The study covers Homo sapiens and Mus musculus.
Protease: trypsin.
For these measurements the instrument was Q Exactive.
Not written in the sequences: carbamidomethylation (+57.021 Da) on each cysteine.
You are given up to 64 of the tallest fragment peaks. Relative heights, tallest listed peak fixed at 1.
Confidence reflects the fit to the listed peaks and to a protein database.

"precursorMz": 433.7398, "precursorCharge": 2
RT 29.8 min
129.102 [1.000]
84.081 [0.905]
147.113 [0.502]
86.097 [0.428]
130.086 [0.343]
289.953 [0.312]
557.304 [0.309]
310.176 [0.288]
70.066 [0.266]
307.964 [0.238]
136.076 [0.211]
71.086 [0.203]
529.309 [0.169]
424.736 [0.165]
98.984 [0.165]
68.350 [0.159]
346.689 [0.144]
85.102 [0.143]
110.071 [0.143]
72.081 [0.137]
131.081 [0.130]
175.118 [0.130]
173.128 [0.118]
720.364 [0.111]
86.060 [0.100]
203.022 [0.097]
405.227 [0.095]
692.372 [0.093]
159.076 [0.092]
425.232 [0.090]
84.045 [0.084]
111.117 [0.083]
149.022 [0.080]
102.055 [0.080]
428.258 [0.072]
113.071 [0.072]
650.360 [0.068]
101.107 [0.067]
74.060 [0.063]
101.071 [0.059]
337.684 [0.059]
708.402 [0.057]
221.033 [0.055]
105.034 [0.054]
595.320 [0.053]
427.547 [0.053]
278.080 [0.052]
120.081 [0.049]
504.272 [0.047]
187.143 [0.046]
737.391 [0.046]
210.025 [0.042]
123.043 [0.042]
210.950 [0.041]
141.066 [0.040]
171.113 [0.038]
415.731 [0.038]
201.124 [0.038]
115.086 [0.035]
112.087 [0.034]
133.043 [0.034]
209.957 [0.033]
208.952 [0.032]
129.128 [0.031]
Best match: GTLREYK, 0.98
Calculated mass: 865.4658 Da
Precursor mass error: -0.8 ppm
Explained intensity: 60%
Backbone bonds with an ion: 6 of 6
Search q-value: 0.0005
Specificity: one end was not made by the enzyme
Peak assignments:
m/z 74.060: imm. T
m/z 84.045: imm. E-H2O
m/z 84.081: imm. K-NH3
m/z 86.097: imm. L/I
m/z 101.107: imm. K
m/z 102.055: imm. E
m/z 112.087: imm. R-NH3
m/z 129.102: y1-H2O
m/z 130.086: y1-NH3
m/z 131.081: a2
m/z 136.076: imm. Y
m/z 141.066: b2-H2O
m/z 147.113: y1
m/z 159.076: b2
m/z 310.176: y2
m/z 405.227: y6++
m/z 424.736: precursor-H2O++
m/z 425.232: precursor-NH3++
m/z 428.258: b4
m/z 529.309: a5
m/z 557.304: b5
m/z 595.320: y4
m/z 692.372: a6
m/z 708.402: y5
m/z 720.364: b6